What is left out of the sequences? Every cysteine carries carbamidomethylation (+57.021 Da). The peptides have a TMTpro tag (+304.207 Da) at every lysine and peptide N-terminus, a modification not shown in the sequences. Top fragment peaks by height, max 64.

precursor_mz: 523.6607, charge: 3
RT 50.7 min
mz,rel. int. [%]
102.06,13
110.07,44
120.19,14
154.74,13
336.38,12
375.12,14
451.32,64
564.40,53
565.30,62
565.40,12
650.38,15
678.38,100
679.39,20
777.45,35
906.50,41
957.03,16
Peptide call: MELVEVLK
Estimated confidence: 99%
Calculated mass: 1567.9504 Da
Mass error: +6.3 ppm
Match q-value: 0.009
Taxon: Mus musculus
Peak annotations: immonium E = 102.06, y1 = 451.32, y2 = 564.40, b2 = 565.30, a3 = 650.38, b3 = 678.38, b4 = 777.45, b5 = 906.50

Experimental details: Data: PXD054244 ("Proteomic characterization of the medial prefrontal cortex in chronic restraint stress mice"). The specimen is from Mus musculus. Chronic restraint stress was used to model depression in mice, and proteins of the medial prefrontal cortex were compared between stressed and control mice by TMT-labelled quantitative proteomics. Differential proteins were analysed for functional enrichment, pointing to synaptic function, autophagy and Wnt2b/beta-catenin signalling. Sample details: material: medial prefrontal cortex. Protease for the digest: trypsin. MS/MS acquired on Orbitrap Fusion Lumos.